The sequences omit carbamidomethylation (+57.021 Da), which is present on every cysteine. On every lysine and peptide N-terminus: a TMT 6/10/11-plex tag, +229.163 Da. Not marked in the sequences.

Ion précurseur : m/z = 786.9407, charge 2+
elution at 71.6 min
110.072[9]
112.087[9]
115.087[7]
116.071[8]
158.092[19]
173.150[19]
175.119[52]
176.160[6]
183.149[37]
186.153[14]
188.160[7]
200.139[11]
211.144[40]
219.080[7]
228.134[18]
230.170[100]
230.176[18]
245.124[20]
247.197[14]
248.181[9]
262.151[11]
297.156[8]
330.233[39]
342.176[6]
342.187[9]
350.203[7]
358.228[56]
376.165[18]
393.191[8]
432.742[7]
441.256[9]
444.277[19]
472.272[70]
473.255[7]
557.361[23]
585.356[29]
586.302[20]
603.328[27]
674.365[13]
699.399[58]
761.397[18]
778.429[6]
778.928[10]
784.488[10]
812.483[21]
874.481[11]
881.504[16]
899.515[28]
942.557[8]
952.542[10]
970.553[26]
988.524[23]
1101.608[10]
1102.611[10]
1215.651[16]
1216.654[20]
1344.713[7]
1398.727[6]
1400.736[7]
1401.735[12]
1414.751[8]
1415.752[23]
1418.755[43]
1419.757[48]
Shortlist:
1. QNINLSAPIMSR 0.99
PTMs: only the fixed ones; Monoisotopic mass: 1571.8657 Da; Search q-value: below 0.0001; Protein match: DNA replication licensing factor MCM6 (MCM6, Q14566); Location: 518-529; Precursor neutral mass: 1571.867 Da; Residues whose order the peaks leave open: P8-I9
Labelled peaks: 112.087 immonium R-NH3; 158.092 y1-NH3; 175.119 y1; 183.149 int(PI-CO); 200.139 int(NI-CO); 211.144 int(PI); 219.080 int(MS); 228.134 int(NI); 230.170 cleaved tag; 245.124 y2-NH3; 262.151 y2; 330.233 a1; 342.176 int(NIN); 342.187 int(PIM); 358.228 b1; 376.165 y3-NH3; 393.191 y3; 444.277 a2; 472.272 b2; 557.361 a3; 585.356 b3; 586.302 y5-NH3; 603.328 y5; 674.365 y6; 699.399 b4; 761.397 y7; 778.429 prec-NH3^2; 778.928 prec-NH3^2 13C; 784.488 a5; 812.483 b5; 874.481 y8; 881.504 b6-H2O; 899.515 b6; 942.557 a7; 952.542 b7-H2O; 970.553 b7; 988.524 y9; 1101.608 y10; 1102.611 y10 13C; 1215.651 y11; 1216.654 y11 13C

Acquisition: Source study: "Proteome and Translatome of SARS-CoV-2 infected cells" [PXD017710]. Derived from Homo sapiens. The sample: run type: fraction series; material: cells; fraction: 6. The proteins had been digested by trypsin. The fragmentation method was HCD, and the measurements were made on Q Exactive HF.